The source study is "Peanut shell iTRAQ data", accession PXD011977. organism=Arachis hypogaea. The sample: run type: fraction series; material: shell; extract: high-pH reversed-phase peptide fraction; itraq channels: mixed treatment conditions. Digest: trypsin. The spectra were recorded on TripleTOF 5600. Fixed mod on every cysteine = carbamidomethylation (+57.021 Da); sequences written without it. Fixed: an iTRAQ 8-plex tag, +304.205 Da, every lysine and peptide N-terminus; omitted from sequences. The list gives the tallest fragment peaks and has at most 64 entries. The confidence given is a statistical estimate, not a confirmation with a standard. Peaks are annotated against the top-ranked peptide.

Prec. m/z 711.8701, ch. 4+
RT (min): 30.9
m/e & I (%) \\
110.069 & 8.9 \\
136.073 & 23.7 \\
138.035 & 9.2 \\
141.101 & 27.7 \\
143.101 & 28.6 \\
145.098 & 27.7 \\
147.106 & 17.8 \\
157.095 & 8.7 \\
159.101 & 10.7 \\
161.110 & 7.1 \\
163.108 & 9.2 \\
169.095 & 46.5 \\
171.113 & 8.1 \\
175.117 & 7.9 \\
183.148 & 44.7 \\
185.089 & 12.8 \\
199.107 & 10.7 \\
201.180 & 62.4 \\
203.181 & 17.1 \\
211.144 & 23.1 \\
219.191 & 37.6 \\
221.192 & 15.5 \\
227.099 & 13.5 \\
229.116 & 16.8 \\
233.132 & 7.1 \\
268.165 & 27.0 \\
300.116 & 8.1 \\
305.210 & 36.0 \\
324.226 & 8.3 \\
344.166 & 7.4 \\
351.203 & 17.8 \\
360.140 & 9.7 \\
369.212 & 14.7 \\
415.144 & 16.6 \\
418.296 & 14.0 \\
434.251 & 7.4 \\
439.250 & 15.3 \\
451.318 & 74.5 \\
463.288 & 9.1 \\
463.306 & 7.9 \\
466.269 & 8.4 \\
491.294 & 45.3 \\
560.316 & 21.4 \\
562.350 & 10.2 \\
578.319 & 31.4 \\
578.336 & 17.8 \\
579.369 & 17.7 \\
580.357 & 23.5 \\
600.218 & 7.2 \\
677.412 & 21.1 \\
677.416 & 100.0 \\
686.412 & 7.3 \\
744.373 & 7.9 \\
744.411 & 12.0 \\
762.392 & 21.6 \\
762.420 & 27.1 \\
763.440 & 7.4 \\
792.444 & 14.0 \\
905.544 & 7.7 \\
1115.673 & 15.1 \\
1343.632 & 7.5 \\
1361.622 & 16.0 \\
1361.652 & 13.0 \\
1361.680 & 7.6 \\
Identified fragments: 268.165 int PAV, 300.116 int PSD, 324.226 int PIL, 369.212 int PAVT, 415.144 int PSDD, 451.318 y1, 463.306 a1, 466.269 int PAVTP, 491.294 b1, 560.316 b2-H2O, 562.350 y2-H2O, 578.319 b2, 580.357 y2, 677.412 y3, 744.411 b4-H2O, 762.420 b4, 792.444 y4, 1115.673 y7, 1343.632 b11-H2O, 1361.622 b11
Best match: WSPSPSDDGGAPAVTPILDPEK (90%)
Molecular formula: C113[13C]14H198N30[15N]2O41
Mass error: -10.2 ppm
Share of listed intensity explained: 33%
Protein: Importin N-terminal domain-containing protein (Ahy_B06g081499, A0A444YLH2)
Location: 75-96
Precursor neutral mass: 2843.451 Da